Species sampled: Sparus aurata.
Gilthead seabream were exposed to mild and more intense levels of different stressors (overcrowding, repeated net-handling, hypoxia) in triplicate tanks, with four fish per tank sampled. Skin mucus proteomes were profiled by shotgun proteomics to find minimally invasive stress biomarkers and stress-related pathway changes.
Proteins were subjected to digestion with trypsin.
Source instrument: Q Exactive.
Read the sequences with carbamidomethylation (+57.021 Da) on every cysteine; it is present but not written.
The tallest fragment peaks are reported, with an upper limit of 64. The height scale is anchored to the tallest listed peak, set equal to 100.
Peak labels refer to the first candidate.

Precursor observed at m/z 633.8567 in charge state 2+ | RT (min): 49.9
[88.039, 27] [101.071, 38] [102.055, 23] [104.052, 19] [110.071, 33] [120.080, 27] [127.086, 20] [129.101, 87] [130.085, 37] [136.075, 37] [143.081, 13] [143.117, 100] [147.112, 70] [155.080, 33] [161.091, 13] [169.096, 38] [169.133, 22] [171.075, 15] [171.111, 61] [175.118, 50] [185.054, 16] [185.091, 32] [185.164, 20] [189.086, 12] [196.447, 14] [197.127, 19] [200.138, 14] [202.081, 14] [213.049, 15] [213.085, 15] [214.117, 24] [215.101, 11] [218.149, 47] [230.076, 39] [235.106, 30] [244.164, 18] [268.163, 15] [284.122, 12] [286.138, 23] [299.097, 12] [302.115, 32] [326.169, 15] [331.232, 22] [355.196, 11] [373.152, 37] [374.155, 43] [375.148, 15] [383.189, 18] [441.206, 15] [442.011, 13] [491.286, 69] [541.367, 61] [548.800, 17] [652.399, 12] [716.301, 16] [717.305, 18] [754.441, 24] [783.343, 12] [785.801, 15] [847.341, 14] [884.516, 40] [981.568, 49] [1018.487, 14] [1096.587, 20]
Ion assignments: 147.112 y1, 218.149 y2, 331.232 y3, 541.367 y5, 884.516 y8, 981.568 y9, 491.286 y9^2+, 1096.587 y10, 548.800 y10^2+, 171.111 b2, 286.138 b3, 383.189 b4, 129.101 y1-H2O, 130.085 y1-NH3, 200.138 y2-H2O, 652.399 y6-NH3, 143.117 a2, 355.196 a4, 441.206 internal PSQQ, 88.039 Imm-D, 101.071 Imm-Q
Ranked matches: {"AVDPSQQPLLAK": "very strong, 99%"}
Modified residues: none; Molecular formula: C56H95N15O18; Monoisotopic mass: 1265.6980 Da; Precursor error: +0.7 ppm; Share of listed intensity explained: 48%; Cleavages seen: 7 of 11; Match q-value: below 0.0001; Source protein: protein-histidine N-methyltransferase (METTL18, A0A671YLI1); Position in protein: 229-240; Taxon: Sparus aurata; Observed mass: 1265.699 Da